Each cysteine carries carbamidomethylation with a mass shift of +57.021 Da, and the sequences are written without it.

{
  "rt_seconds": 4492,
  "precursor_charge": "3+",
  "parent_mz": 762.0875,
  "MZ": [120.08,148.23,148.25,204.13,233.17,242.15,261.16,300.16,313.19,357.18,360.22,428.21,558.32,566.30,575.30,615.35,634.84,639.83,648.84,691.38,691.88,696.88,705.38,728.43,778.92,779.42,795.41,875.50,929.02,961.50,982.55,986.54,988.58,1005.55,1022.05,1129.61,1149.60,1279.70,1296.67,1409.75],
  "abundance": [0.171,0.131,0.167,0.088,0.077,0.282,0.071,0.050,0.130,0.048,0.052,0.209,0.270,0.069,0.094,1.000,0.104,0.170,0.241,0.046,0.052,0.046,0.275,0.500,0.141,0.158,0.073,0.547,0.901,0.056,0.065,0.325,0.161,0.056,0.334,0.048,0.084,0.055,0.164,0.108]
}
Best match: AGLADPNRPIGSFLFLGPTGVGK (confidence 99%)
PTMs: none; Monoisotopic mass: 2283.2376 Da; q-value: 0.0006; Precursor neutral mass: 2283.241 Da
Peak annotations: 615.35 y7, 929.02 y18²⁺, 875.50 y9, 728.43 y8, 1022.05 y20²⁺, 986.54 y19²⁺, 242.15 b3, 705.38 b14²⁺, 558.32 y6, 648.84 b13²⁺, 428.21 b5, 120.08 immonium F, 639.83 b13-H2O²⁺, 1296.67 b13, 988.58 y10, 779.42 b15²⁺ 13C, 778.92 b15²⁺, 313.19 b4, 1409.75 b14, 575.30 b12²⁺, 204.13 y2, 1149.60 b12, 233.17 int. FL-CO, 795.41 b8, 261.16 int. FL, 566.30 b12-H2O²⁺, 1005.55 b10, 1279.70 y13, 360.22 y4, 300.16 int. LAD, 357.18 int. GLAD

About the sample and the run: The peptides come from proteins digested with trypsin. These spectra were measured on Orbitrap Eclipse.